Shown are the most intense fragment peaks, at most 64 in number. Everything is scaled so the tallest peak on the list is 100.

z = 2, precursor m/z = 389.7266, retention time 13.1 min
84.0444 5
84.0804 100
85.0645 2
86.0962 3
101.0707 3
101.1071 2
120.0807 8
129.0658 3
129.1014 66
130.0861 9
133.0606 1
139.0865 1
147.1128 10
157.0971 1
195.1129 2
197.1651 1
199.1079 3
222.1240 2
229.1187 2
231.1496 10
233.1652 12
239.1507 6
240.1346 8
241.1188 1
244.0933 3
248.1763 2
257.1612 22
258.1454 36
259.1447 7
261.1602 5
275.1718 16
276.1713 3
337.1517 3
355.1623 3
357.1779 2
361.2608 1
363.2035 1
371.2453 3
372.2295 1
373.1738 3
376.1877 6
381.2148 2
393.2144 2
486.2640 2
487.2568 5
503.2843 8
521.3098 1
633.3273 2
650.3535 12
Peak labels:
- imm. K-NH3, 84.0804
- imm. L/I, 86.0962
- a1, 101.1071
- imm. F, 120.0807
- y1-H2O, 129.1014
- y1-NH3, 130.0861
- y1, 147.1128
- b4-NH3++, 199.1079
- y2-H2O, 276.1713
- precursor-NH3++, 381.2148
- y6-NH3, 633.3273
- y6, 650.3535
Assignment: KGN(+0.98)LAFK
How sure: 0.30
Alternatives: nothing close
Observed mass: 777.439 Da

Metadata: Sample: Lathyrus oleraceus. Conditions of this sample: material: chloroplast membrane fraction; extract: sucrose gradient membrane fraction, in-gel tryptic digest. Protein cleavage by trypsin. Measurements were performed with Orbitrap Eclipse as the instrument.